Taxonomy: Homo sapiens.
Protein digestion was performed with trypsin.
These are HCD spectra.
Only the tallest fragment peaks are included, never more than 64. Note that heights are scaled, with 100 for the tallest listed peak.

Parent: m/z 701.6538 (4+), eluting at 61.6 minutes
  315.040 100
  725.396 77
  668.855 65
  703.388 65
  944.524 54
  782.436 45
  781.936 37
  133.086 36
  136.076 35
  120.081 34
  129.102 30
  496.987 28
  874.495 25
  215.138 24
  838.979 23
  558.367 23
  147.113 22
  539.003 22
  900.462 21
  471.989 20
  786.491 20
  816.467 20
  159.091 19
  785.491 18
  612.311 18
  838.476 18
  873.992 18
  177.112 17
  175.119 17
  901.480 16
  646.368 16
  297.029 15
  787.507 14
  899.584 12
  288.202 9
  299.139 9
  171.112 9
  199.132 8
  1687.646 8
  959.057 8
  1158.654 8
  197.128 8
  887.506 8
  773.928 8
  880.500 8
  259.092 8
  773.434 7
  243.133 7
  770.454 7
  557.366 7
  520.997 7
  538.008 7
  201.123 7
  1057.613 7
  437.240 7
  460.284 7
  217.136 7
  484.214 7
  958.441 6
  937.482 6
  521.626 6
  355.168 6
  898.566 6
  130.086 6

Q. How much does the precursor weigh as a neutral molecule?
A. Evaluating 4 × (m/z − 1.00728) gives 2802.586 Da.

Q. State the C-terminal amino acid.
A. It is arginine (R).

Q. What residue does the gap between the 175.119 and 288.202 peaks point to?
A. A residue mass of 113.084, that of leucine or isoleucine (L/I), matches the observed gap of 113.083.

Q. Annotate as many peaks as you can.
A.
| m/z | ion |
|---|---|
| 159.091 | imm W |
| 171.112 | b2 |
| 175.119 | y1 |
| 215.138 | int(EL-CO) |
| 243.133 | int(EL) |
| 288.202 | y2 |
| 437.240 | int(PPEL) |
| 460.284 | y4 |
| 521.626 | b15 3+ |
| 612.311 | b12 2+ |
| 646.368 | y5 |
| 668.855 | b13 2+ |
| 703.388 | y6 |
| 725.396 | b14 2+ |
| 781.936 | b15 2+ |
| 782.436 | b15 2+ 13C |
| 816.467 | y7 |
| 838.476 | b16 2+ |
| 838.979 | b16 2+ 13C |
| 873.992 | b17 2+ |
| 874.495 | b17 2+ 13C |
| 887.506 | y8 |
| 900.462 | b9 |
| 944.524 | y9 |
| 959.057 | b19 2+ |
| 1057.613 | y10 |

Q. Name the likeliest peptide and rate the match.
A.
- GLAEHAHLAPPELLLLALGALGWTALR [99%]

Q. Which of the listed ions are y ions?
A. y1, y2, y4, y5, y6, y7, y8, y9 and y10.

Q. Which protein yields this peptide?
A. Ceramide synthase 1 (CERS1, P27544), residues 48 to 74.

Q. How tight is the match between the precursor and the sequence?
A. The m/z calculates to 701.6550, so the error is -1.7 ppm.